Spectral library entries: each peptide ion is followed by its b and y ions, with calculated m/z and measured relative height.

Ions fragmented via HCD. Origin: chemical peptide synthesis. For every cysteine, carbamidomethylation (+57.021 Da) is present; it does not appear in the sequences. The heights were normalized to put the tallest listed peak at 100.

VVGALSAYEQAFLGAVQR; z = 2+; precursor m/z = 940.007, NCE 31
(175.119, 21) <y1>;(199.144, 25) <b2>;(256.166, 63) <b3>;(303.178, 21) <y2>;(327.203, 49) <b4>;
(402.246, 24) <y3>;(440.287, 12) <b5>;(473.283, 18) <y4>;(527.319, 4) <b6>;(530.305, 83) <y5>;
(598.356, 6) <b7>;(643.389, 44) <y6>;(761.419, 3) <b8>;(790.457, 56) <y7>;(861.494, 55) <y8>;
(890.462, 3) <b9>;(890.473, 3) <y17++>;(989.553, 63) <y9>;(1018.520, 2) <b10>;(1089.557, 4) <b11>;
(1118.595, 73) <y10>;(1281.659, 98) <y11>;(1352.696, 58) <y12>;(1439.728, 100) <y13>;(1552.812, 25) <y14>;
(1623.849, 2) <y15>;(1680.870, 15) <y16>

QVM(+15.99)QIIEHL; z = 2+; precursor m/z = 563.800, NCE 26
(132.102, 19) <y1>;(228.134, 26) <b2>;(269.161, 57) <y2>;(375.170, 29) <b3>;(398.203, 38) <y3>;
(450.236, 41) <y7++>;(498.253, 29) <b8++>;(511.287, 100) <y4>;(624.372, 39) <y5>;(752.430, 50) <y6>;
(858.439, 8) <b7>;(899.466, 66) <y7>

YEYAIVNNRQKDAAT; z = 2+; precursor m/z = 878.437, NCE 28
(293.113, 100) <b2>;(456.177, 63) <b3>;(505.262, 13) <y5>;(527.214, 82) <b4>;(558.791, 6) <y10++>;
(615.333, 9) <y11++>;(640.298, 36) <b5>;(650.852, 23) <y12++>;(690.357, 6) <b11++>;(732.384, 77) <y13++>;
(739.366, 24) <b6>;(747.870, 67) <b12++>;(783.389, 61) <b13++>;(796.905, 11) <y14++>;(818.908, 60) <b14++>;
(903.464, 21) <y8>;(1017.507, 56) <y9>;(1116.576, 98) <y10>;(1123.553, 8) <b9>;(1229.660, 43) <y11>;
(1251.612, 8) <b10>;(1300.697, 26) <y12>;(1463.760, 13) <y13>